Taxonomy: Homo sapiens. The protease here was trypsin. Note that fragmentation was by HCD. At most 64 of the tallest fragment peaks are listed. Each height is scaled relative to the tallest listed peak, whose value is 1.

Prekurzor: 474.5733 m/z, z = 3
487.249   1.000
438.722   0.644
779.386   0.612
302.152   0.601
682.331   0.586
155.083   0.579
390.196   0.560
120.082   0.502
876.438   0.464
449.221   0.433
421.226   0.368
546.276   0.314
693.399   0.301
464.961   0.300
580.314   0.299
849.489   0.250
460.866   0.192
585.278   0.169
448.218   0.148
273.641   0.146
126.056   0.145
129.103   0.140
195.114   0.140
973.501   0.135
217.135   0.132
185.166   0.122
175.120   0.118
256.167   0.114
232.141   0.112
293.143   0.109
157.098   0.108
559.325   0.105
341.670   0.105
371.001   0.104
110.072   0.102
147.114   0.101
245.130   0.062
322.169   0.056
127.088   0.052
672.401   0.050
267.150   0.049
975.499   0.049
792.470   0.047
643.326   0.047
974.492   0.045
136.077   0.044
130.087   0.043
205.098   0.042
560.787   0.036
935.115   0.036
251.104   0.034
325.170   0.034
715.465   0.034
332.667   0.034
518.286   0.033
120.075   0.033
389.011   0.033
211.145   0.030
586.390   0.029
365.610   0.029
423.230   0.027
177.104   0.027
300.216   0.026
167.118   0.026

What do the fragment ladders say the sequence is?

Charge 3+ and m/z 474.5733 put the neutral mass of the precursor at 1420.698 Da.

We read the y series from the C-terminus, starting from water plus a proton (19.018):
y1 175.120: +156.102 = R
y2 232.141: +57.021 = G
y4 448.218: +216.077 = a gap (could be D + T, or E + S, in either order)
y5 585.278: +137.060 = H
y6 682.331: +97.053 = P
y7 779.386: +97.055 = P
y8 876.438: +97.052 = P
y9 973.501: +97.063 = P
Whole peptide (MH+) minus the last y ion: 448.20 = a gap that this step does not resolve

Starting from a proton (1.007), the b series reads from the N-terminus:
b2 155.083: +154.076 = a gap (could be G + P, in either order)
b3 302.152: +147.069 = F
b4 449.221: +147.069 = F
b5 546.276: +97.055 = P
b6 643.326: +97.050 = P
b 974.492: +331.166 = a gap that this step does not resolve

So far the sequence reads {154.076}FFPPPPH{216.077}GR, with masses in place of the unread parts.

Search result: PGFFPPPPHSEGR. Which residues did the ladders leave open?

PG weighs 154.074, for the gap of 154.076.
SE weighs 216.075, for the gap of 216.077.
Calculated mass 1420.689 Da; observed 1420.698 Da.

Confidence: 99%
Peak labels: 110.072 immonium H, 120.082 immonium F, 127.088 a2, 155.083 b2, 167.118 int(PP-CO), 175.120 y1, 177.104 int(GF-CO), 195.114 int(PP), 205.098 int(GF), 217.135 int(FP-CO), 232.141 y2, 245.130 int(FP), 293.143 y5²⁺, 302.152 b3, 332.667 y6-H2O²⁺, 341.670 y6²⁺, 390.196 y7²⁺, 421.226 a4, 438.722 y8²⁺, 448.218 y4, 449.221 b4, 487.249 y9²⁺, 546.276 b5, 560.787 y10²⁺, 585.278 y5, 643.326 b6, 682.331 y6, 779.386 y7, 876.438 y8, 973.501 y9, 974.492 b9, 975.499 b9+i
Probable co-eluting peptide: VGVISFAQK (2+), giving 147.114 y1, 157.098 b2, 256.167 b3, 580.314 y5, 693.399 y6, 792.470 y7, 849.489 y8